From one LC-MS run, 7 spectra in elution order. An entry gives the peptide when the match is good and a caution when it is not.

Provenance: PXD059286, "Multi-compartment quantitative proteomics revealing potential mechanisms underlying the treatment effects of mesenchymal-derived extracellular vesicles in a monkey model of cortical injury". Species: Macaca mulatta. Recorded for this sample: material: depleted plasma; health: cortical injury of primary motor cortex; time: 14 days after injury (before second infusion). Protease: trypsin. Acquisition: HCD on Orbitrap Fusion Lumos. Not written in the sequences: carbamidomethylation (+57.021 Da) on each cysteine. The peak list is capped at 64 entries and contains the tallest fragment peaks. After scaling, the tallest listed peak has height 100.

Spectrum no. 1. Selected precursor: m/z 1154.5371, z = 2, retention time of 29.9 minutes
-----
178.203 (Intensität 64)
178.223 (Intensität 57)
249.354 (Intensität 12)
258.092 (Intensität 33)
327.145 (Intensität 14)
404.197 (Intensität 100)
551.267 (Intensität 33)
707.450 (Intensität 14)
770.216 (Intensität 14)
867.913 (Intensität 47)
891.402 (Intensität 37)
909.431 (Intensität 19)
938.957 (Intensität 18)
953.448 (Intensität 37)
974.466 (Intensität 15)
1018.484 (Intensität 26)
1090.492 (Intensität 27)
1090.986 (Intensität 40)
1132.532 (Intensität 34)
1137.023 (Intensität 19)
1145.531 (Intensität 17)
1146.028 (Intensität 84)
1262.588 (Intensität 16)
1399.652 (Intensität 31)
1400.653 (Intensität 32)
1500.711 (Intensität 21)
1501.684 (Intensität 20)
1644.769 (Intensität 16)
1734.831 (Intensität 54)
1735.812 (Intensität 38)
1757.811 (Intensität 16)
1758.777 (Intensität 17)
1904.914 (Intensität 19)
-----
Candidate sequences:
1. WSAQTPHTHNRTPENFPCK (confidence 0.90)
PTMs: only the fixed ones | Formula: C100H146N32O30S | Calculated mass: 2307.0603 Da | Bonds covered: 7 of 18 | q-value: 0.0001 | Species: Macaca mulatta
Peak identities:
ion	m/z
y3+	404.197
y4+	551.267
y7+	891.402
y10+	1262.588
y11+	1399.652
y12+	1500.711
y14+	1734.831
y14++	867.913
b8+	909.431
b15+	1757.811
b16+	1904.914
b3-H2O+	327.145
b12-NH3+	1400.653
prec-H2O++	1145.531
prec-NH3++	1146.028
internal-PC	258.092

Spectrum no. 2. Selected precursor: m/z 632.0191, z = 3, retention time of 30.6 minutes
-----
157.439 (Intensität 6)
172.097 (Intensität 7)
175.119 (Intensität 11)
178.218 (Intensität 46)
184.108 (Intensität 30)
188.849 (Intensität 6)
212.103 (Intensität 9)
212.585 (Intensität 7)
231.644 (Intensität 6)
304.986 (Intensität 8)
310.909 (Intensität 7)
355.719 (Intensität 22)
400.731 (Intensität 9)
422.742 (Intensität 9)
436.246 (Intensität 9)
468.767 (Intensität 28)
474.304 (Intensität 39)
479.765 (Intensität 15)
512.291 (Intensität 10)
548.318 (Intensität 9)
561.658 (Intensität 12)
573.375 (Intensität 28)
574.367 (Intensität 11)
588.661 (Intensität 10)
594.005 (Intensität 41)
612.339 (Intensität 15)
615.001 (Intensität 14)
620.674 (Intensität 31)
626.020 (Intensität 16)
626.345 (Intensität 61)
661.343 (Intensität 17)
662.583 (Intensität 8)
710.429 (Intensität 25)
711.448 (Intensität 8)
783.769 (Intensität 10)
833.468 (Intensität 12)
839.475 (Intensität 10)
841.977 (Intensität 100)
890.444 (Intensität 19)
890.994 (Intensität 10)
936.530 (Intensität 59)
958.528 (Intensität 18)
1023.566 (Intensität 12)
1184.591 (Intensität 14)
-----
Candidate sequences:
1. NPPVRVHASPEHVVVTR (confidence 0.99)
PTMs: none | Formula: C83H136N28O23 | Calculated mass: 1893.0333 Da | Bonds covered: 10 of 16 | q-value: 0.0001
Peak identities:
ion	m/z
y1+	175.119
y4+	474.304
y5+	573.375
y6+	710.429
y6++	355.719
y7+	839.475
y8+	936.530
y8++	468.767
y9+	1023.566
y15++	841.977
y15+++	561.658
y16+++	594.005
b2+	212.103
b7++	400.731
b8++	436.246
b9+	958.528
b9++	479.765
b12++	661.343
y15-NH3++	833.468
a2+	184.108
prec-H2O+++	626.020
prec-NH3+++	626.345

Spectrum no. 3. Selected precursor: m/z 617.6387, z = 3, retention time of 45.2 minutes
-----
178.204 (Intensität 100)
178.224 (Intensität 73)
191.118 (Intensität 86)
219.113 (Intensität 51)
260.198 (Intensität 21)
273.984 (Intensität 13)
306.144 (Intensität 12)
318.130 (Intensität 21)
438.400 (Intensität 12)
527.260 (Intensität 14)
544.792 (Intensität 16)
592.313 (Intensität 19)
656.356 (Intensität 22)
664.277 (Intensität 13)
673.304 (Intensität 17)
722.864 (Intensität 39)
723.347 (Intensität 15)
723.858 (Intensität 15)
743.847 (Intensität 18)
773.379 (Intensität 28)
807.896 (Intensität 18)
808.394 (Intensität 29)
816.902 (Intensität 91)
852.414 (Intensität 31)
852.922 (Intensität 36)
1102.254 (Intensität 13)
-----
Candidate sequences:
1. FASTFDKNFHCHVLK (confidence 0.90)
PTMs: only the fixed ones | Formula: C85H123N23O22S | Calculated mass: 1849.8934 Da | Bonds covered: 6 of 14 | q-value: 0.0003
Peak identities:
ion	m/z
y2+	260.198
y5+	656.356
y11++	722.864
y12++	773.379
y13++	816.902
y14++	852.414
b2+	219.113
b3+	306.144
y13-H2O++	807.896
y13-NH3++	808.394
a2+	191.118
y14++ 13C	852.922

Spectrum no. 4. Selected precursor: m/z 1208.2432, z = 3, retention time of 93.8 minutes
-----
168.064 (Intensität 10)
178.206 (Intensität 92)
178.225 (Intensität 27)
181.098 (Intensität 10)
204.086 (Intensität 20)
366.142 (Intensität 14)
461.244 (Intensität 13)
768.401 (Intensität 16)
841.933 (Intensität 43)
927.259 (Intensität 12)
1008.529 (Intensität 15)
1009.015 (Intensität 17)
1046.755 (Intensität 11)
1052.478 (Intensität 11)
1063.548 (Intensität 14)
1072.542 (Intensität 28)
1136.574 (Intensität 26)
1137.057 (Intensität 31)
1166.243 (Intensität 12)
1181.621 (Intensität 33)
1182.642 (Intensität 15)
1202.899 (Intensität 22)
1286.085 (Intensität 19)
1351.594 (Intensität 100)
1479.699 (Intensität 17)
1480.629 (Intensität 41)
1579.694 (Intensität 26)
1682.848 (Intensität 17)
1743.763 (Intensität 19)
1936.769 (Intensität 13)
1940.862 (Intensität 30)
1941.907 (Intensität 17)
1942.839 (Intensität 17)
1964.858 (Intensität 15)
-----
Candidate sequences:
1. KLCMAALKHQPQEFPTYVEPTNDEICEAFR (confidence 0.60)
2. other (confidence 0.40)
Peak identities:
ion	m/z
y11+	1351.594
y12+	1480.629
y13+	1579.694
y16+	1940.862
b10+	1181.621
b13++	768.401
b14+	1682.848
b14++	841.933
b19++	1136.574
b18-NH3++	1063.548

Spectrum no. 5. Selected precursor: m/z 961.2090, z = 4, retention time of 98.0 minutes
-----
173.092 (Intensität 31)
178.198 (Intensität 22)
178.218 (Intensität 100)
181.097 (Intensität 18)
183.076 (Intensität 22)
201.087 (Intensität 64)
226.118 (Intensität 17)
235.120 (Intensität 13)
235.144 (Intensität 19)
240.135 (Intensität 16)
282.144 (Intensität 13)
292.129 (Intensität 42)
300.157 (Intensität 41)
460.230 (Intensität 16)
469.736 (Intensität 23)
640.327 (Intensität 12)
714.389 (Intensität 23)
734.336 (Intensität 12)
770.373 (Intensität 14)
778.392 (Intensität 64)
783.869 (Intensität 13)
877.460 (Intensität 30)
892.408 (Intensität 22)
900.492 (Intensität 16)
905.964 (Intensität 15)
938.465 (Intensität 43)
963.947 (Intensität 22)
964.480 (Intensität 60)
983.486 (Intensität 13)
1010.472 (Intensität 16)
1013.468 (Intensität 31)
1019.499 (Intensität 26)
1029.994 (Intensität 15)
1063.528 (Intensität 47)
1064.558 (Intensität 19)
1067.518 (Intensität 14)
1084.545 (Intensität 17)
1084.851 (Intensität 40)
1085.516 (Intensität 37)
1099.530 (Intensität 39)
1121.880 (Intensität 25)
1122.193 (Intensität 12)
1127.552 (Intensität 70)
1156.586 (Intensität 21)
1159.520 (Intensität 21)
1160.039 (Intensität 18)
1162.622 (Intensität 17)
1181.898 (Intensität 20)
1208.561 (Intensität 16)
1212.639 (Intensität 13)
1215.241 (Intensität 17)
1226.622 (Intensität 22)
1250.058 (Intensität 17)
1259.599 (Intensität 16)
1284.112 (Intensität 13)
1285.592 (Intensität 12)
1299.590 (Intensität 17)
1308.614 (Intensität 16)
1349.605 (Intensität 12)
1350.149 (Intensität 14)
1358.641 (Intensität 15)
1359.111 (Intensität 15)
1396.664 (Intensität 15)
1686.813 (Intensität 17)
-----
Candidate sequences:
1. EAVYQPQPHPQPAPYGHCVTDSGVVYSVGM(ox)QWLK (confidence 0.90)
PTMs: oxidation on M30 | Formula: C173H253N45O51S2 | Calculated mass: 3840.8029 Da | Bonds covered: 9 of 33 | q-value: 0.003 | Species: Macaca mulatta
Peak identities:
ion	m/z
y6+	778.392
y7+	877.460
y8+	964.480
y9+	1127.552
y10+	1226.622
y23++	1284.112
y25++	1396.664
b2+	201.087
b3+	300.157
b24++	1308.614
y6-CH4SO+	714.389
y8-CH4SO+	900.492
y10-CH4SO+	1162.622
y17-H2O++	963.947
b2-H2O+	183.076
b3-H2O+	282.144
b15-NH3+	1686.813
b23-H2O++	1250.058
b24-H2O++	1299.590
b25-NH3++	1349.605
a2+	173.092
internal-PQPH	460.230

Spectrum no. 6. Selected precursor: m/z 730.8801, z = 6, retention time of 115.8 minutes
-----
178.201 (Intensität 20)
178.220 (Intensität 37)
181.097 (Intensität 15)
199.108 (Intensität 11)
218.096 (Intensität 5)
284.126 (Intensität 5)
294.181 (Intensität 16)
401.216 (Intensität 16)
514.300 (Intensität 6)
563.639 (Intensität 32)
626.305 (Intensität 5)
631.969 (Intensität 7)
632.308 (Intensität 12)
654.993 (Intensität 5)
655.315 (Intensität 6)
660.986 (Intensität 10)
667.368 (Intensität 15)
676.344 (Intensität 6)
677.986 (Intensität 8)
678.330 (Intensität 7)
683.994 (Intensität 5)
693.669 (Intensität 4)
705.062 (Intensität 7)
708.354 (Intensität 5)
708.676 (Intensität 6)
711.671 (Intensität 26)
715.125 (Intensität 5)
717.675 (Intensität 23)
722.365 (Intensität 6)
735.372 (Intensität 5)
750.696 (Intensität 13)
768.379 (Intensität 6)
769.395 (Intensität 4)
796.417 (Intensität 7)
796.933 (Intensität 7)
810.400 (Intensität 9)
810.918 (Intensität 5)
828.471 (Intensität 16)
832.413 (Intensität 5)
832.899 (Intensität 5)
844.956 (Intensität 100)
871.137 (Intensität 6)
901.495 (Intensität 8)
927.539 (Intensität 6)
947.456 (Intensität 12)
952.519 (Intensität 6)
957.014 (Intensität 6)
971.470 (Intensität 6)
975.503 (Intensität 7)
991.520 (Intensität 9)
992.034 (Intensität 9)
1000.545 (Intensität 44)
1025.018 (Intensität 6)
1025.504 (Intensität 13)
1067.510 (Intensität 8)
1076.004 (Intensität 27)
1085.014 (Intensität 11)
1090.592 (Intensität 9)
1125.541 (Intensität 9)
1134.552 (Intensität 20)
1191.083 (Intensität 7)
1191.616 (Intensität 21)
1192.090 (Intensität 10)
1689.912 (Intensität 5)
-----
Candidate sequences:
1. NMATRPYSIHAHGVQTESSTVIPTLPGETLTYVWKIPER (confidence 0.90)
PTMs: none | Formula: C196H307N53O59S | Calculated mass: 4379.2372 Da | Bonds covered: 15 of 38 | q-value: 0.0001
Peak identities:
ion	m/z
y3+	401.216
y4+	514.300
y6+	828.471
y7+	927.539
y8+	1090.592
y13++	796.417
y14++	844.956
y14+++	563.639
y15++	901.495
y17++	1000.545
y17+++	667.368
y18+++	705.062
b14++	768.379
b15++	832.413
b17++	947.456
b17+++	631.969
b18+++	660.986
b20++	1085.014
b21++	1134.552
b22++	1191.083
y17-NH3++	992.034
b20-H2O++	1076.004
b21-H2O++	1125.541
a2+	218.096
internal-PT-H2O	181.097
internal-PT	199.108
internal-PGE	284.126
b17+++ 13C	632.308

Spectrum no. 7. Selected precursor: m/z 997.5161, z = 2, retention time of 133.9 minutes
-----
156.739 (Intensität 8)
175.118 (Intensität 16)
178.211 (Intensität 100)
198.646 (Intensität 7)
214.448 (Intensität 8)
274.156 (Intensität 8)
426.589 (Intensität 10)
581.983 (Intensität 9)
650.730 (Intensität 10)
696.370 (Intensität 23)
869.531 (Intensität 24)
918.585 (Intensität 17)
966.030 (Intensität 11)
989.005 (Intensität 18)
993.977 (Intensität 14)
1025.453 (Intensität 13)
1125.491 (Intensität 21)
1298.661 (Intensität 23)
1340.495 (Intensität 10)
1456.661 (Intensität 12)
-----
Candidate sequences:
1. (pyro)-QLVRTDCPGDALFHLLR (confidence 0.90)
PTMs: cyclisation to pyroglutamate on the N-terminus | Formula: C88H140N26O25S | Calculated mass: 1993.0204 Da | Bonds covered: 3 of 16 | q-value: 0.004
Peak identities:
ion	m/z
y1+	175.118
y7+	869.531
y11+	1298.661
b6+	696.370
b10+	1125.491
prec-NH3++	989.005